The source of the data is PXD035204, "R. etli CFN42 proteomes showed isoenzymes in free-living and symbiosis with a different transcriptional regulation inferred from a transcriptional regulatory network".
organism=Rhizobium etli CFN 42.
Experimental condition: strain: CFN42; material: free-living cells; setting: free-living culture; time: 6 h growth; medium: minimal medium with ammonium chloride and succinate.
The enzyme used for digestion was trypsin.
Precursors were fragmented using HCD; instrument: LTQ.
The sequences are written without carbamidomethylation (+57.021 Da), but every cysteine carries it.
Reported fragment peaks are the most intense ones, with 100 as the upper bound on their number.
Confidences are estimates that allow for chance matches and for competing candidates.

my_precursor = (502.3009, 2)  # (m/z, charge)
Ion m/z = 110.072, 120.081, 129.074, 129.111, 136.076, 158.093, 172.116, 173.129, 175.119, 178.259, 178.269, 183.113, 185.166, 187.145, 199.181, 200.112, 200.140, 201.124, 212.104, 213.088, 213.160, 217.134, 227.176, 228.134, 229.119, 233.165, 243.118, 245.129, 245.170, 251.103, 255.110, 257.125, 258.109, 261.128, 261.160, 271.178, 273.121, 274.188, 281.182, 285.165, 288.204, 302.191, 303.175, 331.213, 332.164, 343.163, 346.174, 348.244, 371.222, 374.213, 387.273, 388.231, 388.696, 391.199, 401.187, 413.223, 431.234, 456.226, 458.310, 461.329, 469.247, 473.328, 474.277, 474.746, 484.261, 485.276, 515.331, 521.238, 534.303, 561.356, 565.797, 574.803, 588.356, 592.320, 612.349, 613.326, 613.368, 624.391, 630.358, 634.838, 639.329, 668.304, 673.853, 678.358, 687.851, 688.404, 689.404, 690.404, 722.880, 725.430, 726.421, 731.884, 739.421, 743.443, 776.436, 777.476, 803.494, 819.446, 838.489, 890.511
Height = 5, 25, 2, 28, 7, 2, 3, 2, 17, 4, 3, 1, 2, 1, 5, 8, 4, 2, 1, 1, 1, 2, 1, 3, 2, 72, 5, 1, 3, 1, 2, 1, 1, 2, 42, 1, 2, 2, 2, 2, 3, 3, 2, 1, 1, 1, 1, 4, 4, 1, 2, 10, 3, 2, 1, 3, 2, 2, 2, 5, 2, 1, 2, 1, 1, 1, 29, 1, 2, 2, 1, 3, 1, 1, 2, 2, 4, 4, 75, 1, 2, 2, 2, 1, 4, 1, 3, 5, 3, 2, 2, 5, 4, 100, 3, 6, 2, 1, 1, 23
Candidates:
  IFIN[+0.9840]GAVLR, probability 0.99
Modifications: deamidation on N4
Monoisotopic mass: 1002.5862 Da
Error: +1.0 ppm
Source protein: Probable flagellum biosynthesis repressor protein FlbT (flbT, Q2KCD7)
Stretches of unproven order: none
Explained peaks:
| m/z | ion |
|---|---|
| 120.081 | immonium F |
| 158.093 | y1-NH3 |
| 175.119 | y1 |
| 185.166 | internal VL-CO |
| 201.124 | internal IN[+0.9840]-CO |
| 213.160 | internal VL |
| 228.134 | internal GAV |
| 229.119 | internal IN[+0.9840] |
| 233.165 | a2 |
| 261.160 | b2 |
| 271.178 | y2-NH3 |
| 288.204 | y2 |
| 343.163 | internal N[+0.9840]GAV |
| 387.273 | y3 |
| 458.310 | y4 |
| 515.331 | y5 |
| 630.358 | y6 |
| 726.421 | y7-NH3 |
| 743.443 | y7 |
| 890.511 | y8 |